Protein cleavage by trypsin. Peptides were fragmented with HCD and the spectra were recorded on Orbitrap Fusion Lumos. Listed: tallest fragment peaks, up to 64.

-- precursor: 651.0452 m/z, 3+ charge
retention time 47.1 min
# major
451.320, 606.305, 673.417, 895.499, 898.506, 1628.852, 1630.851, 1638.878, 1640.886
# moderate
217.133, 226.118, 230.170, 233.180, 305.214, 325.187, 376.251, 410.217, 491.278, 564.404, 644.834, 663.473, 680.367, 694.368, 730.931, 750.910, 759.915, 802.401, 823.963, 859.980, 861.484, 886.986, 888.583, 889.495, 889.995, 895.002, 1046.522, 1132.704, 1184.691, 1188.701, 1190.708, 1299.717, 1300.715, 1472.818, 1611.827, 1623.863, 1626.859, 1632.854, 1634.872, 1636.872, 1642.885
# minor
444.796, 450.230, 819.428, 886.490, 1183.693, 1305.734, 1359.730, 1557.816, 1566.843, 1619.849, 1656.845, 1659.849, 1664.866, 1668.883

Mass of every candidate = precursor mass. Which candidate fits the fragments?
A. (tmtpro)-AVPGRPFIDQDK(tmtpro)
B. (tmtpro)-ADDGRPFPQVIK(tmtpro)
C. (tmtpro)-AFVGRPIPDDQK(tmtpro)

Option B.

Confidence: 99%
Peak identities: y1+ 451.320, y2+ 564.404, y3+ 663.473, y5+ 888.583, y5++ 444.796, y7+ 1132.704, y9++ 673.417, y10++ 730.931, b1+ 376.251, b2+ 491.278, b3+ 606.305, b5+ 819.428, b5++ 410.217, b9++ 644.834, b10++ 694.368, b11++ 750.910, b5-NH3+ 802.401, b6-NH3++ 450.230, b7-NH3+ 1046.522, int(PQV) 325.187, cleaved tag 305.214